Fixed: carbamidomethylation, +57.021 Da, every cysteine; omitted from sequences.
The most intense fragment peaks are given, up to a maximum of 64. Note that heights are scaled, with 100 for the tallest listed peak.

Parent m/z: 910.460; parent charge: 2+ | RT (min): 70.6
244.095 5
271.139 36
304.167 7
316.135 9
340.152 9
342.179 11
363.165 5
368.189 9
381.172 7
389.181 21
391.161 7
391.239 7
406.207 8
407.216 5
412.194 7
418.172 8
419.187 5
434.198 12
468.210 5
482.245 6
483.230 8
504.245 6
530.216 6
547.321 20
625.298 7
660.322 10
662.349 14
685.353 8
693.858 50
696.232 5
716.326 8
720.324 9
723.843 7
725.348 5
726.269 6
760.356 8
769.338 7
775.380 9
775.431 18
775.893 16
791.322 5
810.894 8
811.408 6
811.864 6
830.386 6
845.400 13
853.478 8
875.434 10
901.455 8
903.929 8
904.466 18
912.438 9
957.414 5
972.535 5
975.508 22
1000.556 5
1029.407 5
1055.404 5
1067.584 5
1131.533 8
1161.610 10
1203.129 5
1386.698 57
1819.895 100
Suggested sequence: AQAYPQWAEIDGTLTR
Assignment confidence: 90%
Molecular formula: C81H122N22O26
Calculated monoisotopic mass: 1818.8901 Da
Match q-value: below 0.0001
Source protein: Por secretion system C-terminal sorting domain-containing protein (SAMN05444388_11212, A0A1M5TRU0)
Protein's organism: Flavobacterium johnsoniae
Measured neutral mass: 1818.905 Da
Explained peaks:
ion	m/z
prec	1819.895
y12	1386.698
y12^2+	693.858
b3	271.139
y9	975.508
YPQ internal	389.181
y5	547.321
y8	904.466
y7	775.431
y6	662.349
b7	845.400
b4	434.198
y10	1161.610
y13^2+	775.380
prec-18^2+	901.455
y12-17^2+	685.353
a4	406.207
y14^2+	810.894
PQW internal	412.194
QAY internal	363.165

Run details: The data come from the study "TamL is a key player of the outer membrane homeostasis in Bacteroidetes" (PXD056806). Sample from Flavobacterium johnsoniae. The sample: medium: CYE medium. Digestion of the proteins employed trypsin. MS/MS acquired on timsTOF Pro.